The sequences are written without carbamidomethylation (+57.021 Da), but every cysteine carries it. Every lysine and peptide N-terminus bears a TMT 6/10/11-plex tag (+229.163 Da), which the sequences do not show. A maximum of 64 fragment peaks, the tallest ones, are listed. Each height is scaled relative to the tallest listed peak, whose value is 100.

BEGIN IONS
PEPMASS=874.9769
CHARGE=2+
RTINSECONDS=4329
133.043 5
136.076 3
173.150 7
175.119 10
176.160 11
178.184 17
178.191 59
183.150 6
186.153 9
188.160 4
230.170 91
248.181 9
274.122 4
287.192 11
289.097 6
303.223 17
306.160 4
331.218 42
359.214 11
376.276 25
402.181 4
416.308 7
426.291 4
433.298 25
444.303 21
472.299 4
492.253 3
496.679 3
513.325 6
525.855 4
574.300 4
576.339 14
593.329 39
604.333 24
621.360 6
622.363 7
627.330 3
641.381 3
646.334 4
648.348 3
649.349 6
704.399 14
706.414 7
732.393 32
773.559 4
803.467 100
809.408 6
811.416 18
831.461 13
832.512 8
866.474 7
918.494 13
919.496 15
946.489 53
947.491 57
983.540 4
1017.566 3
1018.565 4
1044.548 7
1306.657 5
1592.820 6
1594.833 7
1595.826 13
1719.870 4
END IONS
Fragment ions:
133.043	Imm-C(cam)
230.170	cleaved tag
274.122	int LC
289.097	int CQ
303.223	a1
331.218	b1
376.276	y1
402.181	int LCQ
416.308	a2
426.291	b2-H2O
433.298	y2
444.303	b2
576.339	a3
593.329	y3
604.333	b3
704.399	a4
706.414	y4
732.393	b4
803.467	y5
831.461	b5
918.494	y6
919.496	y6 M+1
946.489	b6
947.491	b6 M+1
1017.566	y7
1018.565	y7 M+1
Leading candidate: TLCQVDPICGK 0.99
Elemental formula: C69[13C]8H131N17[15N]2O22S2; Precursor mass error: +1.5 ppm; Matched intensity: 68%; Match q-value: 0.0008; Protein's organism: Homo sapiens; Precursor neutral mass: 1747.939 Da; Stretches of unproven order: none

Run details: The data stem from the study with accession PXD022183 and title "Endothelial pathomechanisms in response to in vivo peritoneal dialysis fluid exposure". The analysed material came from Homo sapiens. The study examines how exposure to conventional glucose-based peritoneal dialysis fluid changes the proteome of peritoneal vascular endothelium. Omental arterioles were micro-dissected from biopsies of children on peritoneal dialysis and of age-matched controls with normal renal function, then compared by TMT multiplexed proteomics; a parallel in vitro endothelial cell model tested dialysis fluid with and without alanyl-glutamine. Proteins were cut into peptides with trypsin. Note that the data were acquired on Q Exactive with HCD fragmentation.